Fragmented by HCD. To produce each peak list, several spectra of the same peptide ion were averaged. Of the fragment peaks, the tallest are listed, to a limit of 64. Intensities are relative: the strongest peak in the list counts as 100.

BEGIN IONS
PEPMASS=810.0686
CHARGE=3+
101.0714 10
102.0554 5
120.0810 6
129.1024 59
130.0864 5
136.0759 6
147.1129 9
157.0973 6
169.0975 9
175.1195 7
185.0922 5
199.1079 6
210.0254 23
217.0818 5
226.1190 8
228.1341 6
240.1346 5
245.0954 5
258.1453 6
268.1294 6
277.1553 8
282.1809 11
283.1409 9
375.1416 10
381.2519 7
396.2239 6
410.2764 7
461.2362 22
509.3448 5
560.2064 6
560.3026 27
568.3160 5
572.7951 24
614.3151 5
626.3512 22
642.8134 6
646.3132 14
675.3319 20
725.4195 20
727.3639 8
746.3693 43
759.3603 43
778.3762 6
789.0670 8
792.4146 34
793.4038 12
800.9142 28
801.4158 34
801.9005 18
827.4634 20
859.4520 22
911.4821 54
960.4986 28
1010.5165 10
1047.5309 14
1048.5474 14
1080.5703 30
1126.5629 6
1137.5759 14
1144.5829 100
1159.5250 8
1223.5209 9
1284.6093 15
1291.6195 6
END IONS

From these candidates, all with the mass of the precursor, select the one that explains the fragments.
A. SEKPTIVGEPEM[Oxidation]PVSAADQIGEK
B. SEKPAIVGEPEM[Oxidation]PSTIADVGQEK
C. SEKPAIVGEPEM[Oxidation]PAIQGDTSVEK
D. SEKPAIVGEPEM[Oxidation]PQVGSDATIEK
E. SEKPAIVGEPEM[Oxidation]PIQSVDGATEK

It's B: SEKPAIVGEPEM[Oxidation]PSTIADVGQEK. Match counts for b and y ions: 3 for A, 20 for B, 14 for C, 14 for D and 14 for E.

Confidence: 0.99
Fragment assignments: imm. Q at 101.0714; imm. E at 102.0554; y(1)-H2O at 129.1024; y(1)-NH3 at 130.0864; y(1) at 147.1129; internal-VG at 157.0973; internal-PA at 169.0975; internal-PS at 185.0922; b(2) at 217.0818; internal-M[Oxidation]P at 245.0954; y(2)-H2O at 258.1453; internal-PAI at 282.1809; internal-PAIV at 381.2519; internal-KPAI at 410.2764; y(4) at 461.2362; y(5) at 560.3026; y(11)²⁺ at 572.7951; y(12)-CH4SO²⁺ at 614.3151; b(6) at 626.3512; b(12)²⁺ at 642.8134; y(12)²⁺ at 646.3132; y(6) at 675.3319; b(7) at 725.4195; y(14)-CH4SO²⁺ at 727.3639; y(7) at 746.3693; y(14)²⁺ at 759.3603; y(8) at 859.4520; b(9) at 911.4821; y(9) at 960.4986; y(10) at 1047.5309; y(10)+i at 1048.5474; y(11)-H2O at 1126.5629; b(11) at 1137.5759; y(11) at 1144.5829; b(12) at 1284.6093; y(12) at 1291.6195